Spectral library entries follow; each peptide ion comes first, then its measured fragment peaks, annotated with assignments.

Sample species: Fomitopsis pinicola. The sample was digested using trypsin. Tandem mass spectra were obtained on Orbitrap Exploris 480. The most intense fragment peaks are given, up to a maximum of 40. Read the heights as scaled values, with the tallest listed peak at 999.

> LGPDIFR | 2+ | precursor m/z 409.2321
120.08/175 (imm F) | 127.09/187 | 143.12/280 (a2) | 147.11/110 | 157.13/132 | 171.11/166 (b2) | 175.12/299 (y1) | 185.09/104 (int PD-CO) | 200.32/90 | 213.09/245 (int PD) |
226.53/225 | 226.56/999 | 252.62/100 | 322.19/185 (y2) | 324.18/767 (y5(2+)) | 348.61/96 | 426.80/99 | 435.27/499 (y3) | 550.30/730 (y4) | 647.35/346 (y5) |
704.37/768 (y6) | 706.40/147 | 827.44/100
Probability: 99%

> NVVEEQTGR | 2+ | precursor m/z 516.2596
129.10/160 | 141.10/94 | 145.40/65 | 147.08/186 | 147.11/97 | 158.09/99 (y1-NH3) | 169.10/91 | 171.15/109 | 174.53/64 | 175.12/319 (y1) |
186.12/479 (a2) | 199.14/85 | 203.10/98 | 214.12/204 (b2) | 226.55/999 | 231.10/81 | 270.07/69 | 286.15/92 | 288.20/426 | 289.73/62 |
300.16/85 | 402.25/109 | 424.35/66 | 446.88/68 | 588.32/86 | 590.29/121 (y5) | 606.29/97 | 719.34/256 (y6) | 818.40/486 (y7) | 1024.39/67
Probability: 99%

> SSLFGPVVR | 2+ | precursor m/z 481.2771
120.08/194 (imm F) | 129.10/114 | 136.08/143 | 145.10/128 | 147.08/73 (a2) | 147.11/100 | 169.13/124 | 173.09/96 | 173.13/258 | 175.12/241 (y1) |
201.12/218 | 218.15/163 | 226.54/999 | 226.57/155 | 230.11/83 | 233.17/88 | 247.65/148 | 270.15/185 (b3-H2O) | 275.17/66 | 470.31/131 (y4) |
527.33/453 (y5) | 547.31/172 | 646.38/247 | 659.38/88 | 674.40/563 (y6) | 734.47/119 | 759.47/130 | 760.46/92 | 787.48/102 (y7) | 846.49/192
Probability: 99%

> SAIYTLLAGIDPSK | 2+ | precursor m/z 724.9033
120.08/61 | 129.10/83 (y1-H2O) | 130.09/40 (y1-NH3) | 136.08/170 (imm Y) | 154.76/39 | 159.08/63 (b2) | 167.06/39 | 203.14/34 | 215.14/34 | 226.53/62 |
226.55/999 | 272.16/47 (b3) | 299.06/74 | 331.20/180 (y3) | 518.26/41 (b5-H2O) | 616.33/76 (y6) | 687.37/79 (y7) | 800.46/72 (y8) | 913.54/55 (y9) | 1014.58/59 (y10)
Probability: 99%